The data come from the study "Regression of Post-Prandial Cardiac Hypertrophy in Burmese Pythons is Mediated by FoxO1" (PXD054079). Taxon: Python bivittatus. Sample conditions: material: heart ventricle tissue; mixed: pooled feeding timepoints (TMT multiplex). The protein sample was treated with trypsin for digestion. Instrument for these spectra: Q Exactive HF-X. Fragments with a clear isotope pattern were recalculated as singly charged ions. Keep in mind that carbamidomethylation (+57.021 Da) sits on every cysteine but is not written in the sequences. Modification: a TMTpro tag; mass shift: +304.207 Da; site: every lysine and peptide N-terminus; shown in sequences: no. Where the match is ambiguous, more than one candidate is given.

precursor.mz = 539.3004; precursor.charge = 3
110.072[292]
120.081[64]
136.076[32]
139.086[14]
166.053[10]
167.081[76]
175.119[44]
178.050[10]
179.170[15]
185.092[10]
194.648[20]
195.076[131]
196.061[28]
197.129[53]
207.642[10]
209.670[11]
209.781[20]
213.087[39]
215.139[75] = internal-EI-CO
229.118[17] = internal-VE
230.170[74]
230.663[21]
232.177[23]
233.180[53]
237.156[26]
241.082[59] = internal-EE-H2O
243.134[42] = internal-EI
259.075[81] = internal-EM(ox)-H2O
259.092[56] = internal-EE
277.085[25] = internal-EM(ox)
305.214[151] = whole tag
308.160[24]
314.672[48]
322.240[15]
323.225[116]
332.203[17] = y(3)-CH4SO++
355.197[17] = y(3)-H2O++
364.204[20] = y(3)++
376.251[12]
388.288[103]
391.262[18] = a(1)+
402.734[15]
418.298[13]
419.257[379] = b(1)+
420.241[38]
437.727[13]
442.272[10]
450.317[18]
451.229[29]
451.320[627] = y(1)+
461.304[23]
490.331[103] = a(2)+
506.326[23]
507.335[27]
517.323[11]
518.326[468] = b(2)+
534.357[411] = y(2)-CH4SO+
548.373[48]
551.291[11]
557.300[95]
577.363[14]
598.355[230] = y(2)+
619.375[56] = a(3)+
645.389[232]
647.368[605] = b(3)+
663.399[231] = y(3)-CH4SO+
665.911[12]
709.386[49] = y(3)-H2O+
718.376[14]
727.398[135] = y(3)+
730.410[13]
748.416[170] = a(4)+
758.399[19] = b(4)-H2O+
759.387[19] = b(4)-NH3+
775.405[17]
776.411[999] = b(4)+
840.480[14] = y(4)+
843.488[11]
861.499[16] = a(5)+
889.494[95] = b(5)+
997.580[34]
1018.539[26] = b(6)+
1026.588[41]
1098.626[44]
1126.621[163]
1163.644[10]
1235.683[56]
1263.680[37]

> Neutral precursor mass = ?
Taking the proton mass 1.00728 off the m/z and then multiplying by 3 gives 1614.879 Da.

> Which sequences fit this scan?
NVEEIEM(ox)K (confidence 0.99)